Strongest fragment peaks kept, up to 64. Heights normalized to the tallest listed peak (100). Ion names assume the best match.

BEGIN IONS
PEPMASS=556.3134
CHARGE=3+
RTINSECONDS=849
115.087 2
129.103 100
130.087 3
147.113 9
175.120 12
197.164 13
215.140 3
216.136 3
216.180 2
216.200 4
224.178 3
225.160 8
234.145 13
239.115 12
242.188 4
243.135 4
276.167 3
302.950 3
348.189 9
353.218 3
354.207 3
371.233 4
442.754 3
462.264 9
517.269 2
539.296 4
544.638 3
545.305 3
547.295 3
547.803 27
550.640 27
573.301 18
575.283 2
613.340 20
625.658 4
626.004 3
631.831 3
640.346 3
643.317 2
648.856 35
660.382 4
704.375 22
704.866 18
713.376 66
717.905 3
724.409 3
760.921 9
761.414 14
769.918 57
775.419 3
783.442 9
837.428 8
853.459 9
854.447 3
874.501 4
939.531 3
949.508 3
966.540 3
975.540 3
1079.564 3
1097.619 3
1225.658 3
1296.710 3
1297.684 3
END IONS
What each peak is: y1 +K = 147.113, y2 +S = 234.145, y3 +N = 348.189, y5 +PQ = 573.301, y7 +PL = 783.442, y8 +R = 939.531, y10 +SA = 1097.619, y12 +GA = 1225.658, y12^2 = 613.340, y13 +A = 1296.710, y13^2 = 648.856, y14^2 +E = 713.376, y15^2 +L = 769.918, b2 +KL = 242.188, b3 +E = 371.233, b9^2 = 442.754, b13^2 = 660.382, b15^2 +NS = 760.921, y1-18 = 129.103, y1-17 = 130.087, y2-18 = 216.136, y13-17^2 = 640.346, y14-18^2 = 704.375, y14-17^2 = 704.866, y15-17^2 = 761.414, b2-18 = 224.178, b2-17 = 225.160, b3-18 = 353.218, b3-17 = 354.207, precursor-17^3 = 550.640, int LE-28 = 215.140, int LE = 243.135
Top candidate: KLEAGASARPLPQNSK
Posterior probability: 0.99
PTMs: none
Molecular formula: C71H123N23O23
Calculated mass: 1665.9162 Da
Mass error: +1.3 ppm
Explained intensity: 75%
Protein: Protease HtpX homolog (htpX, Q0RRU7)
Protein's organism: Frankia alni

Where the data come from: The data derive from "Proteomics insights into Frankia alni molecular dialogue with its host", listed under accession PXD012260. Sample from Frankia alni ACN14a. Sample conditions: strain: ACN14a. Digestion: trypsin. Instrument | Q Exactive.